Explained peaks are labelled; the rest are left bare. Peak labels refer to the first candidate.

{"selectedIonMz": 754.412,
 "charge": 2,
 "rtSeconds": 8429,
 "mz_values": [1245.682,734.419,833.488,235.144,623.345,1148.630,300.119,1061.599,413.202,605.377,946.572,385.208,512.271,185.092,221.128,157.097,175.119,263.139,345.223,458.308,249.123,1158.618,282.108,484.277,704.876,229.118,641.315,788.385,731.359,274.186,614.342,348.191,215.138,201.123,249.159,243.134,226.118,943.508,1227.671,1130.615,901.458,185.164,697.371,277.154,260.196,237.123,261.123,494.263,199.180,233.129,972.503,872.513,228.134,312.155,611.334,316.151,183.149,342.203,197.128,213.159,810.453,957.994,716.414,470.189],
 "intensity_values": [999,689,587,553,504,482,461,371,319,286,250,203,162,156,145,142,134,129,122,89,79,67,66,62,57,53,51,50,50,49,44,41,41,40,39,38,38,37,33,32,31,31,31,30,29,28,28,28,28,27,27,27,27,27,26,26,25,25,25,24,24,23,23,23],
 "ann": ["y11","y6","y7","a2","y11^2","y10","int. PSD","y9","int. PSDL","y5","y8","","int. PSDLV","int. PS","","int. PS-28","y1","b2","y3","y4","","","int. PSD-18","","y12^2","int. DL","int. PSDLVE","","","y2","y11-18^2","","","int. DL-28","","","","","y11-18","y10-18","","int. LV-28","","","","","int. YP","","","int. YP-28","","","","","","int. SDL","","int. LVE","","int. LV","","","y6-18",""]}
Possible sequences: {"VYPSDLVEFLAVR": 0.99}
Modifications: none; Backbone bonds with an ion: 12 of 12; Protein's organism: Aquifex aeolicus; Order taken from the database: none

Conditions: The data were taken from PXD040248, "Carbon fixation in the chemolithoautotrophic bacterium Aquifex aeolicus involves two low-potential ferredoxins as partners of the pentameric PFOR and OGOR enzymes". The sample was prepared from Aquifex aeolicus. Conditions of this sample: strain: VF5; material: cells; medium: SME mineral medium with thiosulfate under H2/CO2; time: late exponential phase; extract: total protein extract (5% SDS), S-Trap digestion. Enzyme: trypsin. Measured on Q Exactive (HCD).